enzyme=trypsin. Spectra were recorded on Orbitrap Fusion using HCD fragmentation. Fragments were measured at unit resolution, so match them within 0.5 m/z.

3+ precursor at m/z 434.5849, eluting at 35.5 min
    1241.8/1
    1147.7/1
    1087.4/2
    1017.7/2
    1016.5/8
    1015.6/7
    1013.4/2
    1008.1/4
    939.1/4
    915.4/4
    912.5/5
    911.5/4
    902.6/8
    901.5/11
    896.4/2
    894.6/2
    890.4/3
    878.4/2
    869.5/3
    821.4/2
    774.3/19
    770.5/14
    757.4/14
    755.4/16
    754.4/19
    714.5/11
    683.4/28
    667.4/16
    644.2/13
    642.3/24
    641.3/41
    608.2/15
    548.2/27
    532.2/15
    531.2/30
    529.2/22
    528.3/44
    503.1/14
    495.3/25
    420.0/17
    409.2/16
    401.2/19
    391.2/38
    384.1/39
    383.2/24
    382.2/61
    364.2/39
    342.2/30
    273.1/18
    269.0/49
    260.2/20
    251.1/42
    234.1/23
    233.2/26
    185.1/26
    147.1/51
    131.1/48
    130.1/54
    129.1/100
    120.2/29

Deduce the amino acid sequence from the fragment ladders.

The 3+ precursor at m/z 434.5849 corresponds to a neutral mass of 1300.733 Da.

Reading from the C-terminal end, the y series starts at water plus a proton (19.018):
y1 147.1: +128.1 = K/Q
y2 260.2: +113.1 = L/I
y3 391.2: +131.0 = M
y4 528.3: +137.1 = H
y5 641.3: +113.0 = L/I
y6 754.4: +113.1 = L/I
y7 901.5: +147.1 = F
y8 1015.6: +114.1 = N
Mass difference, last y ion to MH+: 286.1 = residues not identified by this step

b series, N-terminal residue first, counted from a proton (1.007):
b 401.2: +400.2 = residues not identified by this step
b 548.2: +147.0 = F
b 774.3: +226.1 = a gap that could be E + P, or L/I + L/I
b 911.5: +137.2 = H
Going from the last b ion to the whole peptide (MH+ minus water): 372.2 = a mass that would fit W + W

Sequence with mass gaps: <286.1>NFLLHML(K/Q). L = Leu or Ile.

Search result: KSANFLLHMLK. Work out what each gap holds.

286.1 Da is KSA, whose residues add up to 286.164.
Whole peptide: calculated 1300.733 Da, measured 1300.733.

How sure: high, 99%
Peak identities:
mz,ion
147.1,y1 +K
260.2,y2 +L
391.2,y3 +M
528.3,y4 +H
641.3,y5 +L
754.4,y6 +L
901.5,y7 +F
1015.6,y8 +N
401.2,b4
548.2,b5 +F
774.3,b7 +LL
911.5,b8 +H
129.1,y1-H2O
269.0,b3-H2O
384.1,b4-NH3
757.4,b7-NH3
120.2,F immonium